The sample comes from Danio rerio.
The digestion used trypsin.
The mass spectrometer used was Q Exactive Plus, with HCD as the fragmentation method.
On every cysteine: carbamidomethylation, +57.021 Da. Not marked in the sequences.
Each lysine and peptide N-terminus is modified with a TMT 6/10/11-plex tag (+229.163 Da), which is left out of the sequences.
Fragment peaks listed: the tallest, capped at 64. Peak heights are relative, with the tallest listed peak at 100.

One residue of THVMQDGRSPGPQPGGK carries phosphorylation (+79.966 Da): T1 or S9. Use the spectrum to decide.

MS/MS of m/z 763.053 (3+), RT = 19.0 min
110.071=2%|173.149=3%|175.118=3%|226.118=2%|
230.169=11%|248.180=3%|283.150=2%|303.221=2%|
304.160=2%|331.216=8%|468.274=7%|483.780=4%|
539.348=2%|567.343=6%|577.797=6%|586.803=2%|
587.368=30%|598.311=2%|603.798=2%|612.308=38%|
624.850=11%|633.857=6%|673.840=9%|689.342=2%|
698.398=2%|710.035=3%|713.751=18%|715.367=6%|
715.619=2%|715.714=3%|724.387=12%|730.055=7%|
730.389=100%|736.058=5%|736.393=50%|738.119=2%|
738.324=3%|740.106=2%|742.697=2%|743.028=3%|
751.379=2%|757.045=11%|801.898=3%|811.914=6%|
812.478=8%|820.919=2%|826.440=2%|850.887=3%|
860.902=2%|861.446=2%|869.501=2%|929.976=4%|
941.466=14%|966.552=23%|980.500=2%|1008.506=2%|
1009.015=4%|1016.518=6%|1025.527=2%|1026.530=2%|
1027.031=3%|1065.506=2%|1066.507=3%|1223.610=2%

Site = S9; peptide = THVMQDGRS(ph)PGPQPGGK. For b_1 at 331.216, y_11^2+ at 673.840 and b_6 at 941.466, S9 gives a match and placement on T1 gives none.

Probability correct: 0.99
Annotation:
* 110.071 = imm. H
* 226.118 = int PQ
* 230.169 = intact tag
* 303.221 = a_1
* 331.216 = b_1
* 468.274 = b_2
* 483.780 = y_8^2+
* 539.348 = a_3
* 567.343 = b_3
* 577.797 = b_8^2+
* 587.368 = y_4
* 612.308 = b_9-H3PO4^2+
* 624.850 = y_11-H3PO4^2+
* 673.840 = y_11^2+
* 689.342 = b_11-H3PO4^2+
* 698.398 = y_5-NH3
* 730.389 = precursor-H3PO4^3+
* 757.045 = precursor-H2O^3+
* 801.898 = b_13-H3PO4^2+
* 811.914 = y_14-H3PO4^2+
* 812.478 = y_6
* 826.440 = b_5
* 850.887 = b_13^2+
* 860.902 = y_14^2+
* 861.446 = y_15-H3PO4^2+
* 869.501 = y_7
* 929.976 = y_16-H3PO4^2+
* 941.466 = b_6
* 966.552 = y_8
* 1223.610 = b_9-H3PO4